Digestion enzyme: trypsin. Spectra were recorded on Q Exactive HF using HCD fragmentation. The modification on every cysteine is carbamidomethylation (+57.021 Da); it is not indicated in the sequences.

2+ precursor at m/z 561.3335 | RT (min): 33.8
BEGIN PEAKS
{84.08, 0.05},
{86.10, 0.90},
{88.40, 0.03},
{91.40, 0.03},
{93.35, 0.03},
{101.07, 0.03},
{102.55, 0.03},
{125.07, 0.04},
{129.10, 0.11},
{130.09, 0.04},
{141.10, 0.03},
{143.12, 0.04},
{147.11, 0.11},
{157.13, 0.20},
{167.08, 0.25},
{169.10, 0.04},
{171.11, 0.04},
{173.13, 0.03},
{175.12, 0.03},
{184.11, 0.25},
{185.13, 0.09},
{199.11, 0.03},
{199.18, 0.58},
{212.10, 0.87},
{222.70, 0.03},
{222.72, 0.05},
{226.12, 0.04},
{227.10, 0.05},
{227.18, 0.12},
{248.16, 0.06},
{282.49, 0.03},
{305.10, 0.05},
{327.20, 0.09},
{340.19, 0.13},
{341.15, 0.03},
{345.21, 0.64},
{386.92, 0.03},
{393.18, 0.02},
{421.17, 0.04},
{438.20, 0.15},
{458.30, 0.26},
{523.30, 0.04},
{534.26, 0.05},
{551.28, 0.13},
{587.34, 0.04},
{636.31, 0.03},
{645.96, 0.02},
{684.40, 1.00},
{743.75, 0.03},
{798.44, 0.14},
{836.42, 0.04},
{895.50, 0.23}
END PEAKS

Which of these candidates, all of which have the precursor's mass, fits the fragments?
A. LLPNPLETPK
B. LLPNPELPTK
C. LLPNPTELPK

Answer: B
Matched ions (b and y): 7 for A, 9 for B and 6 for C.

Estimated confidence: 99%
Peak assignments:
684.40	y6
86.10	imm L/I
212.10	internal PN
345.21	y3
199.18	a2
458.30	y4
184.11	internal PN-CO
895.50	y8
438.20	internal PNPE
798.44	y7
340.19	internal PEL
551.28	internal PNPEL
227.18	b2
147.11	y1
129.10	y1-H2O
327.20	y3-H2O
248.16	y2
84.08	imm K-NH3
227.10	internal PE
171.11	internal PT-CO
587.34	y5
130.09	y1-NH3
341.15	internal NPE
199.11	internal PT